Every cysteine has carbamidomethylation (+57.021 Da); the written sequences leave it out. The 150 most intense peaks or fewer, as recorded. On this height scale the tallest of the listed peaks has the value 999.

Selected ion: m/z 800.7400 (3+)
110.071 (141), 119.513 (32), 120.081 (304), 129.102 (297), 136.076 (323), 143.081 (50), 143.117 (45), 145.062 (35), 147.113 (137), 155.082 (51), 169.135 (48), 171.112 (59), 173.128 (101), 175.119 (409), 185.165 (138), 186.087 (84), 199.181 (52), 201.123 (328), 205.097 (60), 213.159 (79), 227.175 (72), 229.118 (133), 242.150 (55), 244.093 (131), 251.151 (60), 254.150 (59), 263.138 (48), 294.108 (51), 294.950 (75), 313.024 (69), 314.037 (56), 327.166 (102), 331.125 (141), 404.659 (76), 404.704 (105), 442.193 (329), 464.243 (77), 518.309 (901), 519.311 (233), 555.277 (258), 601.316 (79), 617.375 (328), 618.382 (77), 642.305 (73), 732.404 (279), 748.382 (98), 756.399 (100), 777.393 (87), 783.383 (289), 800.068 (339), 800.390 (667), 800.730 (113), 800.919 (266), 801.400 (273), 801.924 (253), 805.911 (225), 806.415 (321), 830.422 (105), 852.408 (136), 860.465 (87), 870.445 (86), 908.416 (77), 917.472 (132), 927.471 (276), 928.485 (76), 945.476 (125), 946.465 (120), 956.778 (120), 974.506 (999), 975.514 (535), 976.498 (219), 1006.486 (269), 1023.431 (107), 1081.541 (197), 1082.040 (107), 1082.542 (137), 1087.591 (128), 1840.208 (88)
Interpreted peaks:
mz,ion
175.12,y1
518.31,y4
617.38,y5
732.40,y6
860.47,y7
974.51,y9
1087.59,y10
229.12,b2
555.28,b5
783.38,b7
852.41,b8-H2O
201.12,a2
143.12,internal LG-CO
171.11,internal LG
186.09,internal GQ
242.15,internal QL
244.09,internal QD
327.17,internal PTQ
331.13,internal SDQ
442.19,internal PTQD
642.31,internal PTQDIS
120.08,imm(F)
519.31,y4+i
618.38,y5+i
975.51,y9+i
Candidates, best first: {"VEPTQDISISDQLGGQDVPVFR": "confident, 99%"}
Mods: none | Formula: C104H166N28O37 | Explained intensity: 47% | Protein: Major facilitator superfamily domain-containing protein 12 (MFSD12, Q6NUT3) | Location: 197-218 | Protein's organism: Homo sapiens | Observed mass: 2399.198 Da | Residues the ladder does not order: V1-E2, P3-Q5, D6-I7, S8-Q12, P19-F21

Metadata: Material from Homo sapiens was analysed. The peptides result from digestion with trypsin. Fragmentation used: HCD.